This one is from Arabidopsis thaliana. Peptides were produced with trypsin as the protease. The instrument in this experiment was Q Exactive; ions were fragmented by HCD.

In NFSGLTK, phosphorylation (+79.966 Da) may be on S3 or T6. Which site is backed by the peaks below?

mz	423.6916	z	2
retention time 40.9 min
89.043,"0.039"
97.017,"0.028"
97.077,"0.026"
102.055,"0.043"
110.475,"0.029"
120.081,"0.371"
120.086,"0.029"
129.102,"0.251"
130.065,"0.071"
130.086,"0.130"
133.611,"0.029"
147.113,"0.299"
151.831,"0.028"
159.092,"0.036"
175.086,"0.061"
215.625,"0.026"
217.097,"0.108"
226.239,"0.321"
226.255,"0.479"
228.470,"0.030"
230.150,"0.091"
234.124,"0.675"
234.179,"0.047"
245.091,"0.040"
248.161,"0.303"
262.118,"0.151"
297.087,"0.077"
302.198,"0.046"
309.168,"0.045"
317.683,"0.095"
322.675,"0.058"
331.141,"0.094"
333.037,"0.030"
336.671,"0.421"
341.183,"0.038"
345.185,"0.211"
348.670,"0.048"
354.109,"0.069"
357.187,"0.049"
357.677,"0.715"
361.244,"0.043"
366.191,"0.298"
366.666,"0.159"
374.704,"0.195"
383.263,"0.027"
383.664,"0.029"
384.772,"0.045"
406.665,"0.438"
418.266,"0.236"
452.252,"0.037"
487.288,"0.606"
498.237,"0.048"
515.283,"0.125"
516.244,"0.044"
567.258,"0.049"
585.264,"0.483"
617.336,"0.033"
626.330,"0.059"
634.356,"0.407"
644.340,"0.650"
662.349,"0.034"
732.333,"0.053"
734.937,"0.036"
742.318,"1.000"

S3 carries the modification: NFS(ph)GLTK. There is a fit between y2 at 248.161, y3 at 361.244 and y4 at 418.266 and S3, and none between y2 at 248.161, y3 at 361.244 and y4 at 418.266 and T6.

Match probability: 99%
Fragment matches: 120.08 -> Imm-F, 129.10 -> y1-H2O, 130.09 -> y1-NH3, 147.11 -> y1, 230.15 -> y2-H2O, 234.12 -> a2, 245.09 -> b2-NH3, 248.16 -> y2, 262.12 -> b2, 317.68 -> y6-H3PO4^2, 331.14 -> b3-H3PO4, 361.24 -> y3, 366.67 -> y6^2, 374.70 -> parent-H3PO4^2, 418.27 -> y4, 487.29 -> y5-H3PO4, 567.26 -> y5-H2O, 585.26 -> y5, 634.36 -> y6-H3PO4, 732.33 -> y6